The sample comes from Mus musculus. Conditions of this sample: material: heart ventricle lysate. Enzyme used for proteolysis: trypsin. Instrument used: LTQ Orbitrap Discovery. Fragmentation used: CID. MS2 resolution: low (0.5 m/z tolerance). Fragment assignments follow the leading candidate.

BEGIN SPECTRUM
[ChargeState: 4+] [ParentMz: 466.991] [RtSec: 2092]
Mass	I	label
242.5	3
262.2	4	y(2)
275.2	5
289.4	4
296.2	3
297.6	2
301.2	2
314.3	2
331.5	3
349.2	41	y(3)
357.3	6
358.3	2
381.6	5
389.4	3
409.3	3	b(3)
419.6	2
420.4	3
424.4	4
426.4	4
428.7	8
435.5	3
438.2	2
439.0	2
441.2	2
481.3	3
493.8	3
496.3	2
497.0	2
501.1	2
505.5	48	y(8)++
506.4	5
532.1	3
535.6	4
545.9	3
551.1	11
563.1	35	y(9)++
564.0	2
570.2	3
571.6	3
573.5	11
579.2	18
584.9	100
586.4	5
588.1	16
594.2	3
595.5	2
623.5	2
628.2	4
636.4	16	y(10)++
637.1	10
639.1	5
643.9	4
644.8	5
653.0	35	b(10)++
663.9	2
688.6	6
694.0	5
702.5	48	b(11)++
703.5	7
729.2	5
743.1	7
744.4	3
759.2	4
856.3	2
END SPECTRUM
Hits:
  [Carbamidomethyl]-ITHGQFDERYVLSSR (confidence 50%)
  ITH[Carbamidomethyl]GQFDERYVLSSR (confidence 20%)
Too few site-determining ions to place the modification firmly.
Observed mass: 1863.935 Da